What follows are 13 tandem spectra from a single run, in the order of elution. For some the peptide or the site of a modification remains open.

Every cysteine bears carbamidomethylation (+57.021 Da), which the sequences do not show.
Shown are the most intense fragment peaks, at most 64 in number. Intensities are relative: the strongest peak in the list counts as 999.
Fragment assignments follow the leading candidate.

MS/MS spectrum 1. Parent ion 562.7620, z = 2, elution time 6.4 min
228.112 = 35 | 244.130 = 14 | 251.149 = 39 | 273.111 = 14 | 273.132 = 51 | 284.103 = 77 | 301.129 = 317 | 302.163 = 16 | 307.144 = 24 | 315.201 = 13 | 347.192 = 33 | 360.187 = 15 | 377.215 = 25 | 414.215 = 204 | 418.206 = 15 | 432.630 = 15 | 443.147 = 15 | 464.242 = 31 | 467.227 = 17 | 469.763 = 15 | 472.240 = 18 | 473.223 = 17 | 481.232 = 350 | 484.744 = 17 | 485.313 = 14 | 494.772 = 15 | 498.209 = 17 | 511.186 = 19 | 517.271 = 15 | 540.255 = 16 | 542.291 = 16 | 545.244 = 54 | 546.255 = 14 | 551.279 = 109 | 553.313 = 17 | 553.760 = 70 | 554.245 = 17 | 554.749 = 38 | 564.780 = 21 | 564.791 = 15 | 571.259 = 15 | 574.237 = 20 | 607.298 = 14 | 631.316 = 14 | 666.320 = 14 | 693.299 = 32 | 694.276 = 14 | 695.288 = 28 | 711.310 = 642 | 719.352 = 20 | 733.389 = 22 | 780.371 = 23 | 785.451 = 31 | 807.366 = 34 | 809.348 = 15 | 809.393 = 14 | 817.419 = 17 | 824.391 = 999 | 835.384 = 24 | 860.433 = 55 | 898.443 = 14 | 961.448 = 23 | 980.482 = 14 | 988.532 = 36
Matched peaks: y3 = 377.215, y4 = 464.242, y5 = 551.279, y6 = 711.310, y7 = 824.391, y8 = 961.448, y8^2 = 481.232, b2 = 301.129, b3 = 414.215, b4 = 574.237, y3-NH3 = 360.187, y6-H2O = 693.299, y6-NH3 = 694.276, y7-NH3 = 807.366, a2 = 273.132, parent-H2O^2 = 553.760, parent-NH3^2 = 554.245, internal-HL = 251.149, internal-HLCS = 498.209
Shortlist:
#1 YHLCSSTTR	0.75
#2 other	0.25
Precursor neutral mass: 1123.509 Da

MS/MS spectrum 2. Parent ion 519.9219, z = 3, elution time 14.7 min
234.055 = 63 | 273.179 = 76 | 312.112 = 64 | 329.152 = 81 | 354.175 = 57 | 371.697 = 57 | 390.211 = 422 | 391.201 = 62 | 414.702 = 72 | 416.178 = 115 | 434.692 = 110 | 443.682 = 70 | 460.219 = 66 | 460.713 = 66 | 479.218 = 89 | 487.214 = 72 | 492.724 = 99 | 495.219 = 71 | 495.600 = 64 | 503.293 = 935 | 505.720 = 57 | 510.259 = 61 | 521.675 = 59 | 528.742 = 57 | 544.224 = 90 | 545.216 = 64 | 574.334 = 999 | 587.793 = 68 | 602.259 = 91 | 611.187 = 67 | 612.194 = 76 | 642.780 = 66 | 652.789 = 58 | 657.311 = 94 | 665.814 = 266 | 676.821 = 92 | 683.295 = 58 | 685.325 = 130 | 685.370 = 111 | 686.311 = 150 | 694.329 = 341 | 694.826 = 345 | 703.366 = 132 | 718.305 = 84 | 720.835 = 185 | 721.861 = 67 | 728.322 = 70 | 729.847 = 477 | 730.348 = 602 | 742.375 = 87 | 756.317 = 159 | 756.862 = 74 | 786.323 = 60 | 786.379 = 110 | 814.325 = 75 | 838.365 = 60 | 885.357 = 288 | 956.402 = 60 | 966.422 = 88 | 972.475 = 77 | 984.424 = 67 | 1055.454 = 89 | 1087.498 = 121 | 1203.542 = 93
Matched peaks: y3 = 390.211, y4 = 503.293, y5 = 574.334, y6 = 703.366, y9 = 972.475, y10 = 1087.498, y12^2 = 665.814, y13^2 = 694.329, y14^2 = 729.847, b10 = 984.424, b10^2 = 492.724, b11 = 1055.454, y6-H2O = 685.370, y7-H2O = 742.375, y7-H2O^2 = 371.697, y12-NH3^2 = 657.311, y13-H2O^2 = 685.325, y14-H2O^2 = 720.835, b9-NH3 = 838.365, b10-H2O = 966.422, internal-GKDD = 416.178, y13^2 iso1 = 694.826, y14^2 iso1 = 730.348
Shortlist:
#1 VAGKDDET[Dehydrated]GEALSQR	0.35
#2 VAGKDDETGE[Dehydrated]ALSQR	0.20
#3 VAGKDDE[Dehydrated]TGEALSQR	0.15
#4 VAGKDD[Dehydrated]ETGEALSQR	0.15
#5 other	0.15
Too few site-determining ions to place the modification firmly.
From protein: GTP:AMP phosphotransferase, mitochondrial (IZO911_LOCUS39548, A0A819A2P3)
Residues: 146-160
Precursor neutral mass: 1556.744 Da

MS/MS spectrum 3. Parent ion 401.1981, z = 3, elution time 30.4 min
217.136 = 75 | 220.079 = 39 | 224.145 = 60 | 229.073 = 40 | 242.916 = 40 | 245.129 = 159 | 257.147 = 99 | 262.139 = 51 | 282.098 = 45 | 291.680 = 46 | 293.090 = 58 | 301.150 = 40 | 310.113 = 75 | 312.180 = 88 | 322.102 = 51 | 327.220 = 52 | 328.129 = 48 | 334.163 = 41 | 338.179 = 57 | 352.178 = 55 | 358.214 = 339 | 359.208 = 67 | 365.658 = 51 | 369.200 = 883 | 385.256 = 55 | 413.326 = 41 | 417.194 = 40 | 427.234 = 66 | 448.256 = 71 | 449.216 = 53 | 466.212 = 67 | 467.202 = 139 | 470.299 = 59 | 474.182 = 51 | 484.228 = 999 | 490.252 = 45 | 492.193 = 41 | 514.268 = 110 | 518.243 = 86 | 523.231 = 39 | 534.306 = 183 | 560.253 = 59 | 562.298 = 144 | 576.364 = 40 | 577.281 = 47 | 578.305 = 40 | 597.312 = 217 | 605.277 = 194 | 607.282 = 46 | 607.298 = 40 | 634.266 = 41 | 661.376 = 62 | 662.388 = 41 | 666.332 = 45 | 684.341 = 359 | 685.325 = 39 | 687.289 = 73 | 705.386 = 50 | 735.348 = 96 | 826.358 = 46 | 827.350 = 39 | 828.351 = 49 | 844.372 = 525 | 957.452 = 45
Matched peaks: y2 = 312.180, y3 = 369.200, y4 = 484.228, y5 = 597.312, y6 = 684.341, y7 = 844.372, y8 = 957.452, b2 = 245.129, b3 = 358.214, b4 = 518.243, b5 = 605.277, y3-NH3 = 352.178, y4-H2O = 466.212, y4-NH3 = 467.202, y6-H2O = 666.332, y6-NH3^2 = 334.163, y7-H2O = 826.358, y7-NH3 = 827.350, a2 = 217.136, a4 = 490.252, a5 = 577.281, internal-DGH = 310.113
Shortlist:
#1 PFICSLDGHR	0.99
PTMs: only the fixed ones
Precursor neutral mass: 1200.572 Da

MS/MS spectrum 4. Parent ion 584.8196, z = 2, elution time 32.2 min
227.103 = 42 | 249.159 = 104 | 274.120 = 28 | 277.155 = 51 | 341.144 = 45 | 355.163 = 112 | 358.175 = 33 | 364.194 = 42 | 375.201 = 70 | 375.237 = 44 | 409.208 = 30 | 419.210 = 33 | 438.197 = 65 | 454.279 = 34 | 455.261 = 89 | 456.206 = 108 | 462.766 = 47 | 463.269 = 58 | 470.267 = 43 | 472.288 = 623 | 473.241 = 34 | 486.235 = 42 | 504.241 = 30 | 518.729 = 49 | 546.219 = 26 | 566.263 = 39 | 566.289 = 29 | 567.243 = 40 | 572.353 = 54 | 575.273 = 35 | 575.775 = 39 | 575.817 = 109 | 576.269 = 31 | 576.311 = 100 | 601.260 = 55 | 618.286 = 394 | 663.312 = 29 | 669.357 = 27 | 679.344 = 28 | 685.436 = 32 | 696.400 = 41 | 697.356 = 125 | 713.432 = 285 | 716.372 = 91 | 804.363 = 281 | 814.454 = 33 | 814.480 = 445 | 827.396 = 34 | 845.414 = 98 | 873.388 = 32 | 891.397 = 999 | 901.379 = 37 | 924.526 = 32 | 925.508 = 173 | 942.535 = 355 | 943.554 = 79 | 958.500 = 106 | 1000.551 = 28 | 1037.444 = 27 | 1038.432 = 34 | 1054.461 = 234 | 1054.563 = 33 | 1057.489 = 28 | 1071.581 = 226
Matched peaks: y3 = 375.237, y4 = 472.288, y6 = 713.432, y7 = 814.480, y8 = 942.535, y9 = 1071.581, b2 = 227.103, b3 = 355.163, b4 = 456.206, b6 = 697.356, y4-H2O = 454.279, y4-NH3 = 455.261, y6-NH3 = 696.400, y8-H2O = 924.526, y8-NH3 = 925.508, y8-H2O^2 = 462.766, y9-NH3 = 1054.563, b4-H2O = 438.197, b5-H2O = 566.263, b5-NH3 = 567.243, b6-H2O = 679.344, a6 = 669.357, parent-H2O^2 = 575.817, parent-NH3^2 = 576.311, internal-QTQ = 358.175
Shortlist:
#1 PEQTQIPSVR[Methyl]	0.85
#2 other	0.15
PTMs: methylation on R10
Precursor neutral mass: 1167.625 Da

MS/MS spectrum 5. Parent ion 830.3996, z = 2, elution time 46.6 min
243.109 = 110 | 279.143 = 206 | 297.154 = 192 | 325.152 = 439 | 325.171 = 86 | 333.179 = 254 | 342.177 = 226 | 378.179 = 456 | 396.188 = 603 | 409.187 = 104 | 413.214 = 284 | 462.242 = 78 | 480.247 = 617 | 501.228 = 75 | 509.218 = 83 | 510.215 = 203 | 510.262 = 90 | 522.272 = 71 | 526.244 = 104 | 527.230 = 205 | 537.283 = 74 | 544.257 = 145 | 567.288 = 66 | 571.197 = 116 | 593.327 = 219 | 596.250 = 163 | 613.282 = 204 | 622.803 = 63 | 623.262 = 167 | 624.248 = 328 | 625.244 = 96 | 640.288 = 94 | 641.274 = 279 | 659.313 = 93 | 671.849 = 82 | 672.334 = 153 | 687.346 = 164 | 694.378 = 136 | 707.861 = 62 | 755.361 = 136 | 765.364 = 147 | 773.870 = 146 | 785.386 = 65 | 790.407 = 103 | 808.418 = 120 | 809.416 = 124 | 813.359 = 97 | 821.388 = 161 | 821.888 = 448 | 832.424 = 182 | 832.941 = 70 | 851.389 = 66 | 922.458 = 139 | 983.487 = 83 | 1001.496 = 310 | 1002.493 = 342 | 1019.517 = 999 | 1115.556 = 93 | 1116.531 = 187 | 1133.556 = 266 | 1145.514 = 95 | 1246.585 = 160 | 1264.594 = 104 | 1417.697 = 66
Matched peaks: none
Shortlist: unassigned
Precursor neutral mass: 1658.785 Da

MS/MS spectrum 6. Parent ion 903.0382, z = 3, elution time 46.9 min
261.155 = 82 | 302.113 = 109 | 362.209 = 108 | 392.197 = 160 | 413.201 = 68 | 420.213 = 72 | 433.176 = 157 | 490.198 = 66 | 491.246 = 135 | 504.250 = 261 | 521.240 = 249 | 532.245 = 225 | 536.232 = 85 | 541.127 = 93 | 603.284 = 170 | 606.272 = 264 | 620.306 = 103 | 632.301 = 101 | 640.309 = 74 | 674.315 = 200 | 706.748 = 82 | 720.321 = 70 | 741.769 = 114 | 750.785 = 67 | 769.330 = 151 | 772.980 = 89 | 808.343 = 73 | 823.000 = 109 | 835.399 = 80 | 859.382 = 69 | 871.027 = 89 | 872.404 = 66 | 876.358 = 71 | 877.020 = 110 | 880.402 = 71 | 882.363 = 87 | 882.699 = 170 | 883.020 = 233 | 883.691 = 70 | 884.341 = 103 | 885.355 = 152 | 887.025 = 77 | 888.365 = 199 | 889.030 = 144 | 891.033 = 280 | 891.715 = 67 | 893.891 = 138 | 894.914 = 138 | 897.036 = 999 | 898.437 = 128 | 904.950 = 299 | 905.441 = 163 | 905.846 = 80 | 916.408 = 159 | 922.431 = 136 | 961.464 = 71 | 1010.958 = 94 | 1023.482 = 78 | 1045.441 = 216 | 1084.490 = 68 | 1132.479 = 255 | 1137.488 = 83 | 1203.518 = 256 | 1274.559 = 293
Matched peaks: y2 = 261.155, y3 = 392.197, y4 = 521.240, y5 = 620.306, y7 = 835.399, y8 = 922.431, y9 = 1023.482, y13^2 = 640.309, y18^2 = 961.464, y5-NH3 = 603.284, b12-NH3^2 = 741.769, b16-H2O^2 = 884.341, parent-H2O^3 = 897.036
Shortlist:
#1 ELDEM[Oxidation]NDRLEEAGGATSSQVEMNK + a calcium ion in place of two protons (+37.947 Da) (site open)	0.20
#2 EIDEM[Oxidation]NDRLEEAGGATSSQVEMNK, carrying a calcium ion in place of two protons (+37.947 Da) at an undetermined site	0.20
#3 other	0.60
The I/L forms fit the peaks equally well.
Precursor neutral mass: 2706.093 Da

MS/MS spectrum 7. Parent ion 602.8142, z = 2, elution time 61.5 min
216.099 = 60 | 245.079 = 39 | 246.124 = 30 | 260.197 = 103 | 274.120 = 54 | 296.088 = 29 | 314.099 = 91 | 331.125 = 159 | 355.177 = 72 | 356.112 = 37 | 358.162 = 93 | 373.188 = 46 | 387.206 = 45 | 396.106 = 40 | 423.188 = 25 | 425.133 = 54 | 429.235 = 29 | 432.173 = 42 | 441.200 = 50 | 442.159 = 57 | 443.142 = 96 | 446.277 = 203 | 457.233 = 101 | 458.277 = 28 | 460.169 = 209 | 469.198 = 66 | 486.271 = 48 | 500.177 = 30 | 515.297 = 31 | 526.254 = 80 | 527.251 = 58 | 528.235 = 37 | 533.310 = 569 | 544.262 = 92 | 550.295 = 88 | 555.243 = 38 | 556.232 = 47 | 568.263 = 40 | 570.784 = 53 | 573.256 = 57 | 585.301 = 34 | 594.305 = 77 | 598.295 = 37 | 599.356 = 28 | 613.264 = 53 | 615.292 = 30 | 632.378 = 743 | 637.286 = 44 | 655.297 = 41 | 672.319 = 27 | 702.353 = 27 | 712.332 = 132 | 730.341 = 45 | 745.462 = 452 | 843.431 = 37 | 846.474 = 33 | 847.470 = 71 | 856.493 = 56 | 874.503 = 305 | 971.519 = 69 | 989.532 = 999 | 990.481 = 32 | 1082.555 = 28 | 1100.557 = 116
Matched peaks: none
Shortlist: not identified
Precursor neutral mass: 1203.614 Da

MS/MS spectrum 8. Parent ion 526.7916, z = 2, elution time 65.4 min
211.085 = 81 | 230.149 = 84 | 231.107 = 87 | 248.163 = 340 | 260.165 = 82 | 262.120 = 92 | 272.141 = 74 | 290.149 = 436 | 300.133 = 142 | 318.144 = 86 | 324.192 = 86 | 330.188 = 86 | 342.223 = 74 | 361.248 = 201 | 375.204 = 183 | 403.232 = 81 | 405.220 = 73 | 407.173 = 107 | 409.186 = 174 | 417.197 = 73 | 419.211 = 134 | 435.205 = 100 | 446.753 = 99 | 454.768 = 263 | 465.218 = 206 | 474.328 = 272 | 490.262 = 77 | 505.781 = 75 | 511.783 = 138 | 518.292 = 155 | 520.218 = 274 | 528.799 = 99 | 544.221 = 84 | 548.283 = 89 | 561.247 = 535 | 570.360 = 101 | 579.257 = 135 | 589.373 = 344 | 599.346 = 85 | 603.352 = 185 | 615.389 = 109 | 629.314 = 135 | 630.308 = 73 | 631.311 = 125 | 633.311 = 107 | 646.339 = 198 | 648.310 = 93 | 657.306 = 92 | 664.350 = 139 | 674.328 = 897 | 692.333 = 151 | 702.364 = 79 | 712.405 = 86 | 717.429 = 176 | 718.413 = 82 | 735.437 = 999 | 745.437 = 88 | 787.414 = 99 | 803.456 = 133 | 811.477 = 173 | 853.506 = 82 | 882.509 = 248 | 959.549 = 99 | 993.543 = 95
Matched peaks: y2 = 248.163, y3 = 361.248, y4 = 474.328, y6 = 735.437, y7 = 882.509, b3 = 318.144, b4 = 465.218, b5 = 579.257, b6 = 692.333, y2-H2O = 230.149, y5-H2O = 570.360, y6-H2O = 717.429, y6-NH3 = 718.413, b3-H2O = 300.133, b5-H2O = 561.247, b6-H2O = 674.328, b7-H2O = 787.414, a3 = 290.149, a6 = 664.350, internal-FN = 262.120, internal-FNI = 375.204, internal-FFN = 409.186
Shortlist:
#1 ST[Dehydrated]FFNILTK	0.50
#2 S[Dehydrated]TFFNILTK	0.40
Too few site-determining ions to place the modification firmly.
Precursor neutral mass: 1051.569 Da

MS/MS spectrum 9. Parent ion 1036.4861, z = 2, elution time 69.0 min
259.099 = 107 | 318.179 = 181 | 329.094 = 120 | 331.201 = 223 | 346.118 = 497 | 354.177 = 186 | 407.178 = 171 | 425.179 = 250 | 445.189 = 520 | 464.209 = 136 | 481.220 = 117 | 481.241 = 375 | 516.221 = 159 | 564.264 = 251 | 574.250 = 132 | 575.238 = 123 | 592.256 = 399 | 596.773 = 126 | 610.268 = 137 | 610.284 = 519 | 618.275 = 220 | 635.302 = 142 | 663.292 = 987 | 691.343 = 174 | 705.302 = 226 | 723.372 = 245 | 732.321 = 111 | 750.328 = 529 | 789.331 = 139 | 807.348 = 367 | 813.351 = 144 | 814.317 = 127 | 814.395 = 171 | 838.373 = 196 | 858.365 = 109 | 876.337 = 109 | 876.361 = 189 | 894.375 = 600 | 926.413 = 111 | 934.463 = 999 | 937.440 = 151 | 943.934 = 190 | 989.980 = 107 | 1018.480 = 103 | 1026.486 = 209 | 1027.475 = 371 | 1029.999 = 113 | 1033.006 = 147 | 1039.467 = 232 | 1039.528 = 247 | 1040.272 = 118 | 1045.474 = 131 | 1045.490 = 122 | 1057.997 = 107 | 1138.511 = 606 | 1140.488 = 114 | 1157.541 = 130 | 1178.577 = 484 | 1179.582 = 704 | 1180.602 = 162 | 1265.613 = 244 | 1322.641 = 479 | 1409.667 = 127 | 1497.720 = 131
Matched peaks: none
Shortlist: no peptide assigned
Precursor neutral mass: 2070.958 Da

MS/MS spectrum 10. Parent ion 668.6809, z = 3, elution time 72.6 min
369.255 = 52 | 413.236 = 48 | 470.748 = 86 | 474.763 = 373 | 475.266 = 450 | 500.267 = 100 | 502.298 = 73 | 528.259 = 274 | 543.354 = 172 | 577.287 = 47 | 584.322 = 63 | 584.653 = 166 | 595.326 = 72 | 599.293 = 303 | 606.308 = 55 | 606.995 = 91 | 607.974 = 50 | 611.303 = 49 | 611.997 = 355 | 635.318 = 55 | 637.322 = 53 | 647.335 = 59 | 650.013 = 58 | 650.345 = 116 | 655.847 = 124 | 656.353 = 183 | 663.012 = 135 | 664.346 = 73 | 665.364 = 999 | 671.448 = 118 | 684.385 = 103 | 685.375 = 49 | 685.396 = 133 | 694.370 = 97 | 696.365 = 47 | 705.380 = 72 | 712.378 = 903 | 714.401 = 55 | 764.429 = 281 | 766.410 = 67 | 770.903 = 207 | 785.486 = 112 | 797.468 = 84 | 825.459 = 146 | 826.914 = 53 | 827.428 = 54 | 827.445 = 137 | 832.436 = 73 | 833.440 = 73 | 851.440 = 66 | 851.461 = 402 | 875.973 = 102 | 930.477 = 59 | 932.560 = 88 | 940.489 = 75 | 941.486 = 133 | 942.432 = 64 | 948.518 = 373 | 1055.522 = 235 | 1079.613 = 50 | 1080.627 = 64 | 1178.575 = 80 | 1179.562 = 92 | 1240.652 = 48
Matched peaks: y4 = 502.298, y5 = 665.364, y6 = 764.429, y7 = 851.461, y8 = 948.518, y8^2 = 474.763, y10 = 1178.575, b5 = 528.259, b6 = 599.293, b7 = 712.378, b8 = 825.459, b8^2 = 413.236, b9 = 940.489, b9^2 = 470.748, b10 = 1055.522, y7-H2O = 833.440, y11-H2O^2 = 637.322, b7-H2O = 694.370, b12-H2O^2 = 611.303, a7 = 684.385, a8 = 797.468, y8^2 iso1 = 475.266, b9 iso1 = 941.486
Shortlist:
#1 IGHGYAIIDDPSVYN[Deamidated]LVR at M+1	0.45
#2 other	0.55
Precursor neutral mass: 2003.021 Da (M+1 peak)

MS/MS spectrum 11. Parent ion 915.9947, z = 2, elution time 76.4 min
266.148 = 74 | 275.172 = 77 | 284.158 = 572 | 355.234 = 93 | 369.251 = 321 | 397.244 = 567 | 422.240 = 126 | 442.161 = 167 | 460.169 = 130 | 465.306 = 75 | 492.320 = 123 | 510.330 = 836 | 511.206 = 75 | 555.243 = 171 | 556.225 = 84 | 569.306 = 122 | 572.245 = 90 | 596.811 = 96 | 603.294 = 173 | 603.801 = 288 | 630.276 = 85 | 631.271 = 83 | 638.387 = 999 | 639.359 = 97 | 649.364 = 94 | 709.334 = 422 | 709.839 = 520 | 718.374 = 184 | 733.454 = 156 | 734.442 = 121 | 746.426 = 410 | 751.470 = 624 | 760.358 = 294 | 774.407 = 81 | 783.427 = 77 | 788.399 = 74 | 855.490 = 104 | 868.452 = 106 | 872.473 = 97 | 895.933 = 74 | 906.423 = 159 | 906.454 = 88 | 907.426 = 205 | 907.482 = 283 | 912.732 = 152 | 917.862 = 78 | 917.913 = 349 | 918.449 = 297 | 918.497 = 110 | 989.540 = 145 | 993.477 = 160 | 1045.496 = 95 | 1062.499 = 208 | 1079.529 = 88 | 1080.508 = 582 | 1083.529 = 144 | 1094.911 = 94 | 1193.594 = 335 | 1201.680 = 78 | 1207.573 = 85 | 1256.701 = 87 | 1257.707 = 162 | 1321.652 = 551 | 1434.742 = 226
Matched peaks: y3 = 275.172, y4 = 422.240, y5 = 569.306, y10 = 993.477, y11 = 1080.508, y12 = 1193.594, y13 = 1321.652, y14 = 1434.742, y15^2 = 774.407, y17^2 = 872.473, b3 = 284.158, b4 = 397.244, b5 = 510.330, b6 = 638.387, b7 = 751.470, y11-H2O = 1062.499, b3-H2O = 266.148, b5-H2O = 492.320, b7-H2O = 733.454, b7-NH3 = 734.442, a4 = 369.251, parent-NH3^2 = 907.482, internal-IIQ = 355.234
Shortlist:
#1 SPVIIQISQ[Ammonia-loss]GGAQFFAGK	0.45
#2 SPVIIQISQGGAQ[Ammonia-loss]FFAGK	0.25
#3 other	0.30
Too few site-determining ions to place the modification firmly.
Precursor neutral mass: 1829.975 Da

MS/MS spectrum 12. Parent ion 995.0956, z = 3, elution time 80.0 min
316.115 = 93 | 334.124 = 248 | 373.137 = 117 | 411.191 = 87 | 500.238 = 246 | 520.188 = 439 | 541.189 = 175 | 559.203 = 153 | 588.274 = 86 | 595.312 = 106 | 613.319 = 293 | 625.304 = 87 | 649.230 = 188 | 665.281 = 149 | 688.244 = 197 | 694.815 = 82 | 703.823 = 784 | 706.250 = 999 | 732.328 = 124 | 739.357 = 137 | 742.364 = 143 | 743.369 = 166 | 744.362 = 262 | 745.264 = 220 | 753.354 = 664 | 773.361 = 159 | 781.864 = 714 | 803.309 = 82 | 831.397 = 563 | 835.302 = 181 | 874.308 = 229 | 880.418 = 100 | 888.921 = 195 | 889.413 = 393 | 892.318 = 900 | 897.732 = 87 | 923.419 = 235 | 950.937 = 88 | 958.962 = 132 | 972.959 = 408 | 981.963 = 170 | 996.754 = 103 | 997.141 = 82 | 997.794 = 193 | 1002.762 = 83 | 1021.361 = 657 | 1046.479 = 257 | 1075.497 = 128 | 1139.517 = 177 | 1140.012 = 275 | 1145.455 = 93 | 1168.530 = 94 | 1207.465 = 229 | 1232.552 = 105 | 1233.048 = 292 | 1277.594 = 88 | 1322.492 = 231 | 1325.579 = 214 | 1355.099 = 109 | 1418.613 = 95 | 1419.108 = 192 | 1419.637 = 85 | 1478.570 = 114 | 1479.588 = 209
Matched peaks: y3 = 334.124, y5 = 520.188, y6 = 649.230, y7 = 706.250, y8 = 835.302, y9 = 892.318, y10 = 1021.361, y12 = 1207.465, y13 = 1322.492, y15 = 1478.570, b5 = 500.238, b6 = 613.319, b7 = 742.364, b11 = 1277.594, b12^2 = 703.823, b13^2 = 753.354, b14^2 = 781.864, b15^2 = 831.397, b16^2 = 888.921, b18^2 = 981.963, b19^2 = 1046.479, b21^2 = 1139.517, b23^2 = 1232.552, b25^2 = 1325.579, b27^2 = 1418.613, y3-H2O = 316.115, y7-H2O = 688.244, y9-H2O = 874.308, y27-NH3^2 = 1419.108, b4-H2O = 411.191, b6-H2O = 595.312, b12-H2O^2 = 694.815, b14-NH3^2 = 773.361, b17-H2O^2 = 923.419, b18-H2O^2 = 972.959, internal-EGEG = 373.137, b21^2 iso1 = 1140.012, b23^2 iso1 = 1233.048
Shortlist:
#1 EDLAALEKDYEEVGVDSVEGEGEGEGEE	0.99
PTMs: none
Precursor neutral mass: 2982.265 Da

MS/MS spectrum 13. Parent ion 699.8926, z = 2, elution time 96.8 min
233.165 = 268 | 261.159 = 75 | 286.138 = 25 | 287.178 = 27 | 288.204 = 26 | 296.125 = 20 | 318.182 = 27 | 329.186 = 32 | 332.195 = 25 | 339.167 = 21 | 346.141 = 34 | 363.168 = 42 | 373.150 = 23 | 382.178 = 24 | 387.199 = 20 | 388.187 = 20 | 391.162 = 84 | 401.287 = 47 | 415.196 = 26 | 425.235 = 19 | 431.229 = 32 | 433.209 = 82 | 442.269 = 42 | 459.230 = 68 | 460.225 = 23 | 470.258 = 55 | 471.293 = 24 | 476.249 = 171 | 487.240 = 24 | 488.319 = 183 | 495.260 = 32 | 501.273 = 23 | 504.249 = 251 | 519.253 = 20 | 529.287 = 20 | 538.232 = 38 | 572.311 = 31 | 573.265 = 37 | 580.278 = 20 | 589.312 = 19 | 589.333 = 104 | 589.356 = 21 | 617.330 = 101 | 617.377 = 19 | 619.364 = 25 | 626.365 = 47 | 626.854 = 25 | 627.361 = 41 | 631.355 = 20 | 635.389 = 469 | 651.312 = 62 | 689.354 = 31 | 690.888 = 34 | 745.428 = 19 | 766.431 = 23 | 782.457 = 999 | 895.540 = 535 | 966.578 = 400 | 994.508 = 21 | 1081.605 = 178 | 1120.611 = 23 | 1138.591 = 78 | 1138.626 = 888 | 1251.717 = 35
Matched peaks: none
Shortlist: not identified
Precursor neutral mass: 1397.771 Da

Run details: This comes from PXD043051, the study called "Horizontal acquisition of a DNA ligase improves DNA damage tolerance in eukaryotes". Source organism: Adineta vaga. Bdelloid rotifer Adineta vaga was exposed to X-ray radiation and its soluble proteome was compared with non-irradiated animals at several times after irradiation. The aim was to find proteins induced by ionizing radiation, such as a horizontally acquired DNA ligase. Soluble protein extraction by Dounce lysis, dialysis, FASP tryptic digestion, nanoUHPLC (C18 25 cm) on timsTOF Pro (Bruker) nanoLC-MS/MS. Protease used: trypsin. The measurements were made on timsTOF Pro.